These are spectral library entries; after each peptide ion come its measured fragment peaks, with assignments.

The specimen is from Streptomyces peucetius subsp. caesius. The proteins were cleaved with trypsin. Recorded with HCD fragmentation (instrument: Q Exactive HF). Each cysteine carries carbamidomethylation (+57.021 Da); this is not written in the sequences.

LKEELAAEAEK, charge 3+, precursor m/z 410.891
86.0971 100 Imm-L/I
102.0554 17 Imm-E
110.0715 17
127.0866 22
129.1024 54 y1-H2O
130.0862 17 y1-NH3
140.0706 11
143.1179 30
147.1128 27 y1
155.0814 8
157.1335 9
158.0925 9
173.0922 15
175.1187 28
184.1077 14
185.1295 8
187.1441 10
201.0866 24
212.1033 8
225.1786 13
240.1331 9
258.1440 19 y2-H2O
272.1241 9 int. AAE
276.1556 13 y2
301.5130 9
308.1604 12
347.1938 28 y3
401.7129 32
407.2065 17
458.2236 14 y4-H2O
476.2340 13 y4
478.2445 42
479.2382 12
500.2675 10 b4
538.2949 8
547.2722 33 y5
591.3248 31
618.3088 16 y6
649.3332 20
666.3605 10
Est. probability: 0.99

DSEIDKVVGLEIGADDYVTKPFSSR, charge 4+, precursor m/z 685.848
197.1279 12
203.0670 9 b2
215.1396 28 int. EI-CO
224.7871 12
230.1504 8 int. TK
243.1340 13 int. EI
244.0924 8 int. GAD
274.1874 14
300.1543 11 int. GLE
314.0984 27 b3-H2O
332.1092 16 b3
359.1198 11 int. GADD
480.2204 8
494.1880 8
500.3582 8
522.1804 11
542.7919 13 y9^2+
593.3052 100 y5
600.3101 8 y10^2+
612.3696 11
693.3362 12 y12^2+
721.4075 21 y6
721.8497 47 y13^2+
741.4144 9
769.3742 12 b7-H2O
778.3964 16 y14^2+
778.8878 14
787.3771 16 b7
822.4476 66 y7
840.4159 7
841.9114 9
905.9423 9
921.5170 29 y8
943.4760 17 b9
969.5254 9
1056.5583 8 b10
1084.5751 12 y9
1185.6027 10 b11
1199.5995 7 y10
1442.6814 8 y13
Est. probability: 0.99

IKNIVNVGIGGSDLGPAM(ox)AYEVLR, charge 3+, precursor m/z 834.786
175.1194 42 y1
186.1241 10 int. VN-CO
197.1286 13
200.1388 11 int. NI-CO
214.1190 14 int. VN
226.1189 10 int. GPA
228.1344 13 int. NI
272.1719 100
274.1875 28
288.2038 14 y2
301.5131 10
326.1710 10
327.2027 9 int. NIV
356.2302 10 b3
387.2724 15 y3
455.1877 9
499.3007 21
501.2749 10 y9-CH4SO^2+
516.3162 18 y4
533.2737 30 y9^2+
561.7864 16 y10^2+
568.3806 11 b5
677.8821 12
679.3791 31 y5
726.3481 14
750.4148 43 y6
781.4986 11 b7
813.3868 12
897.4493 24 y7
904.4951 13 y8-CH4SO
968.4830 17 y8
1001.5436 36 y9-CH4SO
1058.5635 41 y10-CH4SO
1065.5393 38 y9
1122.5629 39 y10
1168.6165 10
1169.6151 15
1267.7073 14 b13
1380.7333 11
1394.6791 20
Est. probability: 0.99